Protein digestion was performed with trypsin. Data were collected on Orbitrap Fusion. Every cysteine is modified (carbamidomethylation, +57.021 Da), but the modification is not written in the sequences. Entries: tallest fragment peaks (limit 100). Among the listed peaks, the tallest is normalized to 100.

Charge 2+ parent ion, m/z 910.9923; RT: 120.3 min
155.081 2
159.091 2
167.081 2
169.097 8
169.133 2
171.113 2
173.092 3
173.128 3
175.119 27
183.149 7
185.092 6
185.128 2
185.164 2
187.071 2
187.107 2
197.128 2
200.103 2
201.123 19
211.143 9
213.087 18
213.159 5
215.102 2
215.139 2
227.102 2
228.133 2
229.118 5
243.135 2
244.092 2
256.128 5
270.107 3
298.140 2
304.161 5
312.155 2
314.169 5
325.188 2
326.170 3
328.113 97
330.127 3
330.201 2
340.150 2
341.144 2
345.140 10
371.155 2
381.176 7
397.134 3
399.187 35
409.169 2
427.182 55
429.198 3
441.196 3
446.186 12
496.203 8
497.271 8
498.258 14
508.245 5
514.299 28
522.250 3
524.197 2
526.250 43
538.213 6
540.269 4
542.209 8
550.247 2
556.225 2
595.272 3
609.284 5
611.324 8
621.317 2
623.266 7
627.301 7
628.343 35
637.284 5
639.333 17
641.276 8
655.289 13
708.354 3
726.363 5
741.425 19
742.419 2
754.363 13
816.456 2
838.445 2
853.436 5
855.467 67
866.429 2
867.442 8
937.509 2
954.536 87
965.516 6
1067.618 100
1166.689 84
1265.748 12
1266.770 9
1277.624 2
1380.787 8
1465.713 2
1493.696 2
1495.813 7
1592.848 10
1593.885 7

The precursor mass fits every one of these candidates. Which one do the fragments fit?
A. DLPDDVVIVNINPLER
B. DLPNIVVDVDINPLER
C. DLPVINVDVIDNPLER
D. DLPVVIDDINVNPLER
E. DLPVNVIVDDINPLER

A, which is DLPDDVVIVNINPLER. Matched ions (b and y): 20 for A, 10 for B, 9 for C, 10 for D and 10 for E.

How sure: almost certain, 99%
Peak assignments:
175.12	y1
183.15	internal-LP-CO
185.09	internal-PD-CO
185.16	internal-VI-CO
187.11	internal-DV-CO
201.12	a2
211.14	internal-LP
213.09	internal-PD
213.16	internal-VI
215.10	internal-DV
215.14	internal-LE-CO
228.13	internal-NI
229.12	b2
243.14	internal-LE
304.16	y2
314.17	internal-DVV
325.19	internal-INP
326.17	b3
328.11	internal-PDD
330.13	internal-DDV
427.18	internal-PDDV
429.20	internal-DDVV
441.20	b4
497.27	y4-NH3
514.30	y4
526.25	internal-PDDVV
538.21	b5-H2O
556.23	b5
627.30	a6
628.34	y5
637.28	b6-H2O
639.33	internal-PDDVVI
655.29	b6
726.36	a7
741.43	y6
754.36	b7
838.45	y7-NH3
855.47	y7
867.44	b8
937.51	y8-NH3
954.54	y8
1067.62	y9
1166.69	y10
1265.75	y11
1380.79	y12
1495.81	y13
1592.85	y14